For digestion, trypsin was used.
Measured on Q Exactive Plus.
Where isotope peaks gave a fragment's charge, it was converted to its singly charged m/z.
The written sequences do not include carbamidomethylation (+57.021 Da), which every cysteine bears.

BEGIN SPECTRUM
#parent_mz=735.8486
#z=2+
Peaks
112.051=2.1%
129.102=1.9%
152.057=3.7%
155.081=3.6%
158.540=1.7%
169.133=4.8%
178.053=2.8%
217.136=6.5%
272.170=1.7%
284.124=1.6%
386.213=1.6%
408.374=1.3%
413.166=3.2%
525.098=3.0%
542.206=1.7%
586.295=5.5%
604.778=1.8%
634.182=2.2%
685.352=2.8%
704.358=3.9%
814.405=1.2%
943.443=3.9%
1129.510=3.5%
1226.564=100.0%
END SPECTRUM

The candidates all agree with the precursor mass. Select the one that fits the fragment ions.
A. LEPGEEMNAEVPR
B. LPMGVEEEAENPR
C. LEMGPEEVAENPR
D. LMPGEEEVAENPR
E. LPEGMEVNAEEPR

D
Matched b and y ion counts: 2 for A, 4 for B, 6 for C, 8 for D and 3 for E.

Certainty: 0.99
Identified fragments:
| m/z | ion |
|---|---|
| 272.170 | y2 |
| 386.213 | y3 |
| 586.295 | y5 |
| 685.352 | y6 |
| 814.405 | y7 |
| 943.443 | y8 |
| 1129.510 | y10 |
| 1226.564 | y11 |
| 604.778 | y11-18^2 |
| 217.136 | a2 |
| 155.081 | PG internal |
| 284.124 | PGE internal |
| 413.166 | PGEE internal |
| 542.206 | PGEEE internal |